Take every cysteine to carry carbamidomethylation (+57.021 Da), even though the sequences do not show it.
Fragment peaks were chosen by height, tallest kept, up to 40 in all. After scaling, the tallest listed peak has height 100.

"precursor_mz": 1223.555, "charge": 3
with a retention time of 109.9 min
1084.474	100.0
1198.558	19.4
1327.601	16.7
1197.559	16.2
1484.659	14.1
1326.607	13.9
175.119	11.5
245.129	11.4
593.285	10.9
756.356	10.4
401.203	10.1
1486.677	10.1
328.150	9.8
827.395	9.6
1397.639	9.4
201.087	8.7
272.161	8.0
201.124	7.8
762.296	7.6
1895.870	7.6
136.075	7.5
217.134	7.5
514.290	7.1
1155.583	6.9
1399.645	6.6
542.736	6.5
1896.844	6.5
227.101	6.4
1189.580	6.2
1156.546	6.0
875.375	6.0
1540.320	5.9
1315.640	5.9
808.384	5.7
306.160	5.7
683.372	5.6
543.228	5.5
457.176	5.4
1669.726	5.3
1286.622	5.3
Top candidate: SLAELQDSVGDSTPFYPETM(ox)SAELPCAYTWMR
Reliability: 0.90
Chemical formula: C160H238N38O55S3 | Calculated mass: 3667.6157 Da | Backbone bonds with an ion: 14 of 31 | Observed mass: 3667.643 Da
Ions assigned: [(175.119, "y1+ +R"), (306.160, "y2+ +M"), (593.285, "y4+ +TW"), (756.356, "y5+ +Y"), (827.395, "y6+ +A"), (1084.474, "y8+ +PC"), (542.736, "y8++"), (1197.559, "y9+ +L"), (1326.607, "y10+ +E"), (1397.639, "y11+ +A"), (1484.659, "y12+ +S"), (201.124, "b2+ +SL"), (272.161, "b3+ +A"), (401.203, "b4+ +E"), (514.290, "b5+ +L"), (201.087, "int. AE"), (217.134, "int. PF-CO"), (227.101, "int. PE"), (245.129, "int. PF"), (328.150, "int. PET"), (136.075, "imm Y"), (1198.558, "y9+ iso1"), (1327.601, "y10+ iso1")]

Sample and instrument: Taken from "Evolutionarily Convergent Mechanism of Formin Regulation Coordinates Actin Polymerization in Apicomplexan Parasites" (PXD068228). The sample analysed here came from Toxoplasma gondii ME49. Conditions of this sample: strain: ME49; extract: in-gel tryptic digest. The protease here was trypsin. Instrument for these spectra: Orbitrap Eclipse.